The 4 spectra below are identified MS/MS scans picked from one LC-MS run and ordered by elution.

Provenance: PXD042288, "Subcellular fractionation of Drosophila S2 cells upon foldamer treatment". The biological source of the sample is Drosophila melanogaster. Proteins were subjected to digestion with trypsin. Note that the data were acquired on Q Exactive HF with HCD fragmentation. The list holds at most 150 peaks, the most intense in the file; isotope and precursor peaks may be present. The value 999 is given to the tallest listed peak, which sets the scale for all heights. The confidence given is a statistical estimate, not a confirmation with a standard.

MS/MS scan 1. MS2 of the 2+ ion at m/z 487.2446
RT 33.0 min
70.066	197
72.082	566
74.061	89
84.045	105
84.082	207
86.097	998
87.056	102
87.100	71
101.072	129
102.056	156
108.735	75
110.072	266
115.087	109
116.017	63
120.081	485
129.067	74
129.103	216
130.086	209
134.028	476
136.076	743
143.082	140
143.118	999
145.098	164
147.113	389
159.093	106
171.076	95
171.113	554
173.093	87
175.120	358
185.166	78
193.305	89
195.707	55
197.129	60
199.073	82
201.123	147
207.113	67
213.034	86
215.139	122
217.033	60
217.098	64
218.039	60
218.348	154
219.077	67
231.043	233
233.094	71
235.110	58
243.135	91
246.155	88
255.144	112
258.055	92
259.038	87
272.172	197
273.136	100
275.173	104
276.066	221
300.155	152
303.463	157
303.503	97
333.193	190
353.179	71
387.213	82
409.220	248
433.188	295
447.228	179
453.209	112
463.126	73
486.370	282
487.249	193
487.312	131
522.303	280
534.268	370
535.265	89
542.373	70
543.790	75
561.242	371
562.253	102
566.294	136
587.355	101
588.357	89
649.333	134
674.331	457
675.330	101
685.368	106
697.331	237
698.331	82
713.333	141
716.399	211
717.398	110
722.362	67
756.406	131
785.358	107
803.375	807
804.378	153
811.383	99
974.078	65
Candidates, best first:
1. AVELQC[+58.0055]PR (0.90)
Taxon: Drosophila melanogaster
Neutral mass: 972.475 Da
Assignments: {"143.12": "a2", "86.10": "imm. L/I", "803.38": "y6", "72.08": "imm. V", "171.11": "b2", "674.33": "y5", "561.24": "y4", "175.12": "y1", "433.19": "y3", "70.07": "imm. P", "272.17": "y2", "102.06": "imm. E", "804.38": "y6 iso1", "300.16": "b3", "101.07": "imm. Q", "255.14": "y2-17", "785.36": "y6-18", "84.05": "imm. E-18", "675.33": "y5 iso1", "87.10": "imm. L/I iso1"}

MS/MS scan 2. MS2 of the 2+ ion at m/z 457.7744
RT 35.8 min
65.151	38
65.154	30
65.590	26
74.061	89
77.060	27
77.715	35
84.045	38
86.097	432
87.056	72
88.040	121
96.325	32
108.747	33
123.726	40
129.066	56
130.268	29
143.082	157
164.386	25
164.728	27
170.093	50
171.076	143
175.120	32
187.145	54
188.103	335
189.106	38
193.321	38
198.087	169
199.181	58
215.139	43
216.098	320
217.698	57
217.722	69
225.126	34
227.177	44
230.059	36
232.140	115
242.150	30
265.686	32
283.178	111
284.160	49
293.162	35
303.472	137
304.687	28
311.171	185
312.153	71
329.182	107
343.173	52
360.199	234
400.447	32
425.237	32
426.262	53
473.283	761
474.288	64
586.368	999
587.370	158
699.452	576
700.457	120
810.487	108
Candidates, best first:
1. NTLLLQGR (0.99)
Cleavages seen: 6 of 7
Taxon: Drosophila melanogaster
Neutral mass: 913.534 Da
Assignments: {"586.37": "y5", "473.28": "y4", "699.45": "y6", "86.10": "imm. L/I", "188.10": "a2", "216.10": "b2", "360.20": "y3", "311.17": "b3-18", "198.09": "b2-18", "587.37": "y5 iso1", "700.46": "y6 iso1", "232.14": "y2", "329.18": "b3", "74.06": "imm. T", "87.06": "a1", "312.15": "b3-17", "474.29": "y4 iso1", "199.18": "int LL-28", "187.15": "int TL-28", "343.17": "y3-17", "227.18": "int LL", "215.14": "int TL", "84.05": "imm. Q-17", "189.11": "a2 iso1", "175.12": "y1", "425.24": "b4-17", "242.15": "int LQ"}

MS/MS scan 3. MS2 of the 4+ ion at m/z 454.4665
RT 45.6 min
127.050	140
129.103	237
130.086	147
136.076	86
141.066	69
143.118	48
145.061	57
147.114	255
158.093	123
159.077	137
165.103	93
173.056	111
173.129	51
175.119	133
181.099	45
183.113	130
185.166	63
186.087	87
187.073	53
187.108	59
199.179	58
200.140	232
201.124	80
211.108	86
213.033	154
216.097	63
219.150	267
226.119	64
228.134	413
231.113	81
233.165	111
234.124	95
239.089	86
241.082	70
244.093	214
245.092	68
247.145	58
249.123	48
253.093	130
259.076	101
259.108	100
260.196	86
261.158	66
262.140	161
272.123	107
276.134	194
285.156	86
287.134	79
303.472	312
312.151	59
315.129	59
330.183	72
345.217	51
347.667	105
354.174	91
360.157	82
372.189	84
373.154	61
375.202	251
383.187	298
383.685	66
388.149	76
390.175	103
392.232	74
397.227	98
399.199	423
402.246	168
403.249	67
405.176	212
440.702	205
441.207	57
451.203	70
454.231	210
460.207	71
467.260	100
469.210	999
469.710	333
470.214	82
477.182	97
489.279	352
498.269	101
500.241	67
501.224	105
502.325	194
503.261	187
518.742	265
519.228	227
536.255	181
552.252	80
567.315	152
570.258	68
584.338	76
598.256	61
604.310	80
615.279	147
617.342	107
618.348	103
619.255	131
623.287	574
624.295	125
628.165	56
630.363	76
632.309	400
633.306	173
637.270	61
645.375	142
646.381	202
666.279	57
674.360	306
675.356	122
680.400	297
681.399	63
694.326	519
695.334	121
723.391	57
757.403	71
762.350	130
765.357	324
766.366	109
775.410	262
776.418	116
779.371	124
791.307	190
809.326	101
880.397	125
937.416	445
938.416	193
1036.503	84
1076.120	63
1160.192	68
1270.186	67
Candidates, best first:
1. INFQEFVGDAASHHDK (0.99)
Cleavages seen: 14 of 15
Taxon: Drosophila melanogaster
Neutral mass: 1813.837 Da
Assignments: {"469.21": "y9^2", "623.29": "y5", "694.33": "y6", "937.42": "y9", "399.20": "y3", "228.13": "b2", "632.31": "b5", "469.71": "y9^2 iso1", "765.36": "y7", "383.19": "y7^2", "219.15": "int FV-28", "518.74": "y10^2", "147.11": "y1", "375.20": "b3", "129.10": "y1-18", "200.14": "a2", "519.23": "y4-17", "244.09": "int GDA", "405.18": "int FQE", "440.70": "y8^2", "276.13": "int FQ", "938.42": "y9 iso1", "503.26": "b4", "536.26": "y4", "633.31": "b5 iso1", "262.14": "y2", "130.09": "y1-17", "615.28": "b5-17", "159.08": "int AS", "253.09": "int HD", "762.35": "b6-17", "624.30": "y5 iso1", "880.40": "y8", "779.37": "b6", "695.33": "y6 iso1", "173.06": "int GD", "766.37": "y7 iso1", "272.12": "int VGD", "347.67": "y6^2", "390.18": "int NFQ", "477.18": "int SHHD", "211.11": "b2-17", "470.21": "y9^2 iso2", "604.31": "a5", "460.21": "y9-18^2", "141.07": "int AS-18", "383.69": "y7^2 iso1", "315.13": "int GDAA", "312.15": "y5^2", "247.15": "int FV", "145.06": "int GD-28", "441.21": "y8^2 iso1", "187.07": "int DA"}

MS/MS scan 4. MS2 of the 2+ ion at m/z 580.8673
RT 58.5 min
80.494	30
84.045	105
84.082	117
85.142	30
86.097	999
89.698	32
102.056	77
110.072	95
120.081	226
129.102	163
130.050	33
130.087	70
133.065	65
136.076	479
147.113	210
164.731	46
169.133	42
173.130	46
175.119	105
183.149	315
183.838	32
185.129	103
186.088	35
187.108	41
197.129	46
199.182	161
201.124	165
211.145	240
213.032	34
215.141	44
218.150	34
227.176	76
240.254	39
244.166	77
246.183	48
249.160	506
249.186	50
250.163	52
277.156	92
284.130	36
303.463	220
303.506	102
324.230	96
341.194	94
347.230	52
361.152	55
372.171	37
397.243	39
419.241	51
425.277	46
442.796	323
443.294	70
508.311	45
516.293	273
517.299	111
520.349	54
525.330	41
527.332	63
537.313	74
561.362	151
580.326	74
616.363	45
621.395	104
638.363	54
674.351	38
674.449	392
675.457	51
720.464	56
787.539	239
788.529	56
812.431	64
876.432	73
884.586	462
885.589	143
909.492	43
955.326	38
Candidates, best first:
1. YIPLITLTVK (0.99)
Cleavages seen: 7 of 9
Taxon: Drosophila melanogaster
Neutral mass: 1159.720 Da
Assignments: {"86.10": "imm. L/I", "249.16": "a2", "136.08": "imm. Y", "884.59": "y8", "674.45": "y6", "442.80": "y8^2", "183.15": "int IP-28", "211.15": "int IP", "787.54": "y7", "147.11": "y1", "201.12": "int TV", "129.10": "y1-18", "199.18": "int LI-28", "561.36": "y5", "885.59": "y8 iso1", "84.08": "imm. K-17", "324.23": "int IPL", "277.16": "b2", "227.18": "int LI", "443.29": "y8^2 iso1", "130.09": "y1-17", "347.23": "y3", "250.16": "a2 iso1", "675.46": "y6 iso1", "246.18": "y2", "425.28": "int PLIT", "197.13": "int IT-18", "173.13": "int TV-28", "215.14": "int IT"}